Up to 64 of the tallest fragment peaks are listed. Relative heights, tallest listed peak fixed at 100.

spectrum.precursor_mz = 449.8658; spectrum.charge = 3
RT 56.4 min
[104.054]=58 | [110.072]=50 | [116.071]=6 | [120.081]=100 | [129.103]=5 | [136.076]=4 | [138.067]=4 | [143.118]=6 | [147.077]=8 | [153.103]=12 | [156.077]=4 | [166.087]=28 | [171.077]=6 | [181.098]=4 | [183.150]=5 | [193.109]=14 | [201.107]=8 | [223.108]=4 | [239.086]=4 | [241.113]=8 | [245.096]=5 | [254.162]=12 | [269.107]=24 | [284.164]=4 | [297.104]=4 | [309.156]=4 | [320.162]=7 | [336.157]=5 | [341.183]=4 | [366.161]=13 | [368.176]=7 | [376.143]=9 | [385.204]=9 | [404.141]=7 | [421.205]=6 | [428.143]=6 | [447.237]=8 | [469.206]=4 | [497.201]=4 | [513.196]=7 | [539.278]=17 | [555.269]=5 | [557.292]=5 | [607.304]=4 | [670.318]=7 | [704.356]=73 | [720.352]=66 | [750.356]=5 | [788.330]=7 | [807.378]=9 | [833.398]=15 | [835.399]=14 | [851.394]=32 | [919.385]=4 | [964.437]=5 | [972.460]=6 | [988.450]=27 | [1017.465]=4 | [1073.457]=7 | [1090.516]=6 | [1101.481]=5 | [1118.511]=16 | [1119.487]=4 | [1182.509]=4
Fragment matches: 166.087 is y1 +F, 223.108 is y2 +G, 320.162 is y3 +P, 607.304 is y5 +RM, 704.356 is y6 +P, 835.399 is y7 +M, 972.460 is y8 +H, 245.096 is b2 +M[+15.9949]P, 513.196 is b4 +MH, 1182.509 is b10, 181.098 is b2-64, 833.398 is b7-64, 964.437 is b8-64, 1118.511 is b10-64, 241.113 is internal MH-28, 254.162 is internal PR, 269.107 is internal MH, 366.161 is internal PMH, 385.204 is internal MPR, 497.201 is internal PMHM, 539.278 is internal PRMPG, 750.356 is internal PMHMPR, 104.054 is imm M, 110.072 is imm H, 120.081 is imm F
Sequence: M[+15.9949]PMHMPRMPGF
Reliability: 75%
Other possibilities: MPM[+15.9949]HMPRMPGF (confidence 15%); MPMHM[+15.9949]PRMPGF (confidence 5%)
These differ only in where the modification sits.
From protein: Enamelin (ENAM, Q9NRM1); Organism: Homo sapiens; Neutral mass: 1346.576 Da

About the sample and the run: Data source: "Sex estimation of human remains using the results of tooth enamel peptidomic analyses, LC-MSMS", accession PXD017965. Sample source (organism): Homo sapiens. Conditions of this sample: material: tooth enamel (archaeological remains). The spectra come from peptides that were not subjected to protease digestion. Data were collected on Q Exactive.